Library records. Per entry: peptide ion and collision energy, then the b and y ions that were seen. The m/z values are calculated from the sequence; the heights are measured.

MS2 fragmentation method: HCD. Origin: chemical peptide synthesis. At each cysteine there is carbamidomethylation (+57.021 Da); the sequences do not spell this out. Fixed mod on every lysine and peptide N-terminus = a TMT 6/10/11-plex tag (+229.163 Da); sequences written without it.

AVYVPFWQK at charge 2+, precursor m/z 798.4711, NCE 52
1. 301.207 100 [b1]
2. 376.276 9 [y1]
3. 400.276 63 [b2]
4. 504.334 4 [y2]
5. 563.339 19 [b3]
6. 662.407 3 [b4]
7. 690.414 1 [y3]

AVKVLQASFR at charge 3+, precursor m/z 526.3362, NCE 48
1. 175.119 100 [y1]
2. 301.207 74 [b1]
3. 322.187 14 [y2]
4. 379.270 76 [b3++]
5. 400.276 33 [b2]
6. 409.219 12 [y3]
7. 428.805 77 [b4++]
8. 480.257 15 [y4]
9. 485.347 56 [b5++]
10. 549.376 40 [b6++]
11. 584.895 7 [b7++]
12. 589.366 4 [y8++]
13. 608.315 11 [y5]
14. 628.411 4 [b8++]
15. 638.901 4 [y9++]
16. 721.399 13 [y6]
17. 757.534 3 [b3]
18. 820.468 11 [y7]
19. 856.602 2 [b4]

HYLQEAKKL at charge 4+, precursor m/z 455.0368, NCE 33
1. 132.102 1 [y1]
2. 184.118 5 [b1++]
3. 265.650 15 [b2++]
4. 322.192 8 [b3++]
5. 367.229 79 [b1]
6. 386.221 6 [b4++]
7. 423.812 12 [y3++]
8. 459.331 40 [y4++]
9. 489.360 8 [y2]
10. 523.852 79 [y5++]
11. 530.292 69 [b2]
12. 587.882 100 [y6++]
13. 643.377 20 [b3]
14. 644.424 14 [y7++]
15. 725.955 1 [y8++]
16. 771.435 2 [b4]

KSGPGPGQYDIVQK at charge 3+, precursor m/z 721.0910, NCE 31
1. 294.218 2 [b1++]
2. 302.205 1 [y3++]
3. 337.734 3 [b2++]
4. 366.244 7 [b3++]
5. 376.276 18 [y1]
6. 414.771 2 [b4++]
7. 443.282 16 [b5++]
8. 491.808 2 [b6++]
9. 504.334 36 [y2]
10. 520.319 9 [b7++]
11. 584.348 42 [b8++]
12. 587.428 5 [b1]
13. 603.403 37 [y3]
14. 638.859 7 [y9++]
15. 665.880 27 [b9++]
16. 674.460 2 [b2]
17. 715.896 7 [y11++]
18. 716.487 24 [y4]
19. 723.393 100 [b10++]
20. 731.482 7 [b3]
21. 744.406 2 [y12++]
22. 779.935 39 [b11++]
23. 829.469 28 [b12++]
24. 831.514 23 [y5]
25. 885.556 10 [b5]
26. 893.499 10 [b13++]
27. 994.577 22 [y6]
28. 1039.630 3 [b7]
29. 1122.636 3 [y7]
30. 1167.689 4 [b8]
31. 1179.657 4 [y8]
32. 1276.710 5 [y9]
33. 1330.752 1 [b9]
34. 1333.731 3 [y10]
35. 1430.784 2 [y11]
36. 1445.779 3 [b10]
37. 1558.863 2 [b11]
38. 1574.838 1 [y13]
39. 1657.931 1 [b12]

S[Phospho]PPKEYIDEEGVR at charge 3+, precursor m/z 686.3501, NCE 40
1. 175.119 100 [y1]
2. 274.187 4 [y2]
3. 331.209 63 [y3]
4. 397.169 50 [b1]
5. 460.251 39 [y4]
6. 474.770 2 [b4++]
7. 539.291 6 [b5++]
8. 589.294 85 [y5]
9. 620.823 4 [b6++]
10. 677.365 4 [b7++]
11. 704.321 15 [y6]
12. 733.888 6 [y10++]
13. 734.878 6 [b8++]
14. 782.414 31 [y11++]
15. 799.399 3 [b9++]
16. 817.405 10 [y7]
17. 830.941 44 [y12++]
18. 980.468 15 [y8]
19. 1109.511 8 [y9]
20. 1466.769 2 [y10]
21. 1563.822 4 [y11]

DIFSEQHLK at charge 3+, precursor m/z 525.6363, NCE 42
1. 313.713 20 [y3++]
2. 345.197 43 [b1]
3. 376.276 100 [y1]
4. 458.281 53 [b2]
5. 489.360 100 [y2]
6. 543.775 3 [b7++]
7. 559.314 2 [y7++]
8. 605.350 41 [b3]
9. 626.419 22 [y3]
10. 692.382 33 [b4]
11. 754.477 2 [y4]
12. 821.424 30 [b5]
13. 949.483 16 [b6]
14. 970.552 1 [y6]

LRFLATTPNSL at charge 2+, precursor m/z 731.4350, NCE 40
1. 132.102 62 [y1]
2. 219.134 100 [y2]
3. 333.177 36 [y3]
4. 343.254 88 [b1]
5. 415.776 45 [b5++]
6. 430.230 84 [y4]
7. 466.300 72 [b6++]
8. 516.824 93 [b7++]
9. 565.350 26 [b8++]
10. 622.372 85 [b9++]
11. 759.508 39 [b4]
12. 830.545 62 [b5]
13. 931.593 54 [b6]
14. 1032.640 59 [b7]
15. 1243.736 23 [b9]

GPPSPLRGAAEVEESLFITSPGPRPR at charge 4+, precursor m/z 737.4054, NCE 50
1. 175.119 16 [y1]
2. 256.149 2 [y7+++]
3. 263.166 2 [y4++]
4. 272.172 18 [y2]
5. 287.192 39 [b1]
6. 291.677 2 [y5++]
7. 340.204 12 [y6++]
8. 383.720 4 [y7++]
9. 384.244 10 [b2]
10. 434.243 2 [y8++]
11. 467.787 5 [b7++]
12. 481.297 1 [b3]
13. 490.785 2 [y9++]
14. 525.326 4 [y4]
15. 531.817 5 [b9++]
16. 564.320 1 [y10++]
17. 567.335 13 [b10++]
18. 568.329 33 [b4]
19. 582.347 4 [y5]
20. 631.856 100 [b11++]
21. 664.378 3 [y12++]
22. 679.400 15 [y6]
23. 681.391 27 [b12++]
24. 745.912 46 [b13++]
25. 766.432 8 [y7]
26. 778.466 8 [b6]
27. 793.420 1 [y14++]
28. 810.433 33 [b14++]
29. 853.949 14 [b15++]
30. 867.480 10 [y8]
31. 887.477 1 [y25+++]
32. 980.564 5 [y9]
33. 1062.626 1 [b9]
34. 1127.632 3 [y10]
35. 1133.663 1 [b10]
36. 1233.659 2 [y23++]
37. 1262.705 7 [b11]
38. 1361.774 2 [b12]
39. 1490.816 2 [b13]

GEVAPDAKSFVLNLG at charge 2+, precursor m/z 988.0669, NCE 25
1. 287.192 2 [b1]
2. 303.166 1 [y3]
3. 416.234 10 [b2]
4. 515.303 17 [b3]
5. 586.340 30 [b4]
6. 613.861 7 [b8++]
7. 657.377 5 [b9++]
8. 695.401 2 [y11++]
9. 730.911 14 [b10++]
10. 780.445 49 [b11++]
11. 798.419 31 [b6]
12. 836.987 56 [b12++]
13. 869.457 2 [b7]
14. 894.009 60 [b13++]
15. 950.551 100 [b14++]
16. 1106.677 3 [y8]
17. 1177.714 20 [y9]
18. 1226.714 2 [b8]
19. 1313.747 1 [b9]
20. 1389.794 14 [y11]
21. 1460.815 6 [b10]
22. 1559.883 3 [b11]

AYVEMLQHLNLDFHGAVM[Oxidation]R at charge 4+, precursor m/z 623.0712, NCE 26
1. 343.674 19 [y6++]
2. 417.208 100 [y7++]
3. 475.907 10 [y12+++]
4. 549.281 38 [y5]
5. 588.285 10 [y10++]
6. 599.968 10 [y15+++]
7. 601.315 19 [b8++]
8. 644.827 19 [y11++]
9. 647.668 14 [b14+++]
10. 657.858 10 [b9++]
11. 666.675 10 [b15+++]
12. 692.382 24 [b4]
13. 713.356 29 [y12++]
14. 714.879 5 [b10++]
15. 777.386 10 [y13++]
16. 823.422 19 [b5]
17. 828.935 100 [b12++]
18. 902.469 14 [b13++]
19. 936.506 10 [b6]
20. 1064.565 5 [b7]

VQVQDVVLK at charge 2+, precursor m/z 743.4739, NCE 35
1. 329.239 75 [b1]
2. 376.276 76 [y1]
3. 457.297 91 [b2]
4. 489.360 61 [y2]
5. 556.366 37 [b3]
6. 588.428 44 [y3]
7. 684.424 23 [b4]
8. 687.497 49 [y4]
9. 799.451 100 [b5]
10. 802.524 26 [y5]
11. 898.520 48 [b6]
12. 930.582 31 [y6]
13. 997.588 42 [b7]
14. 1029.651 18 [y7]
15. 1110.672 18 [b8]
16. 1157.709 17 [y8]

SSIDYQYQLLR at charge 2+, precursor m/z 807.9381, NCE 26
1. 175.119 40 [y1]
2. 632.345 100 [b4]
3. 923.467 40 [b6]
4. 983.531 100 [y7]
5. 1214.589 20 [b8]

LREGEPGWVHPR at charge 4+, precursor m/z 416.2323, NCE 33
1. 175.119 35 [y1]
2. 205.119 22 [y3++]
3. 250.181 2 [b2++]
4. 254.653 5 [y4++]
5. 272.172 90 [y2]
6. 283.489 1 [y7+++]
7. 314.703 2 [b3++]
8. 343.213 4 [b4++]
9. 343.254 1 [b1]
10. 347.693 1 [y5++]
11. 407.735 41 [b5++]
12. 409.231 65 [y3]
13. 424.730 6 [y7++]
14. 456.261 11 [b6++]
15. 484.772 100 [b7++]
16. 508.299 27 [y4]
17. 577.811 55 [b8++]
18. 627.346 15 [b9++]
19. 694.378 3 [y5]
20. 751.400 3 [y6]
21. 814.462 4 [b5]
22. 968.536 10 [b7]
23. 1154.616 3 [b8]